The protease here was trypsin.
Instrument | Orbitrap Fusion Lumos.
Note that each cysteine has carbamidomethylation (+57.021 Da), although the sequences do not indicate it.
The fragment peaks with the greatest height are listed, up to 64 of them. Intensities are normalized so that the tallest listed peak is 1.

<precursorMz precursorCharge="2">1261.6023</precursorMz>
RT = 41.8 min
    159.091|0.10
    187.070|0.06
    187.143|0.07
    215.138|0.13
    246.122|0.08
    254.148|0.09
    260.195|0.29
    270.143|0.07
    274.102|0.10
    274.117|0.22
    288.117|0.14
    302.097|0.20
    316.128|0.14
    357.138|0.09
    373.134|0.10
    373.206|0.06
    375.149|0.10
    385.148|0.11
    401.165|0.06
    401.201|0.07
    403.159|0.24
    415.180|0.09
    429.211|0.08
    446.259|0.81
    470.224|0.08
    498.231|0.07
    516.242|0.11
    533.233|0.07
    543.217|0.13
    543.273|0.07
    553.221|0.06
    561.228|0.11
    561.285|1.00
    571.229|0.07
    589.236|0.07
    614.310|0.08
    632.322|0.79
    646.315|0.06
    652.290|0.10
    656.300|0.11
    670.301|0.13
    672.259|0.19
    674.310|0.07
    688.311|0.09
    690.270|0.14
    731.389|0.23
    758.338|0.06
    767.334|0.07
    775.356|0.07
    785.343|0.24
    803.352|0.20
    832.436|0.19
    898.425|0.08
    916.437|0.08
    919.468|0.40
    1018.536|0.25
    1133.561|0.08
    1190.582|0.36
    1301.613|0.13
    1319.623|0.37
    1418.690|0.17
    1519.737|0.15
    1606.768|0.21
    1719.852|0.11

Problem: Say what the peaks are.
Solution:
260.195,y2 +LK
446.259,y4 +GE
561.285,y5 +N(+0.98)
632.322,y6 +A
731.389,y7 +V
832.436,y8 +T
919.468,y9 +S
1018.536,y10 +V
1133.561,y11 +D
1190.582,y12 +G
1319.623,y13 +E
1418.690,y14 +V
1519.737,y15 +T
1606.768,y16 +S
1719.852,y17 +L
215.138,b2 +IT
401.201,b4 +GE
674.310,b6 +SW
803.352,b7 +E
916.437,b8 +L
543.273,y5-18
614.310,y6-18
1301.613,y13-18
254.148,b3-18
470.224,b5-18
656.300,b6-18
785.343,b7-18
898.425,b8-18
187.143,a2
373.206,a4
646.315,a6
775.356,a7
187.070,internal GE
246.122,internal SW-28
274.102,internal GES
274.117,internal SW
288.117,internal TGE
302.097,internal EGD
316.128,internal WE
373.134,internal AN(+0.98)GE
375.149,internal TGES
385.148,internal ESW-18
401.165,internal VEGD
403.159,internal ESW
415.180,internal N(+0.98)GEL
429.211,internal WEL
516.242,internal SWEL
159.091,imm. W

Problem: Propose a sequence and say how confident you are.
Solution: ITGESWELSTVEGDVSTVAN(+0.98)GELK
Estimated confidence: 0.99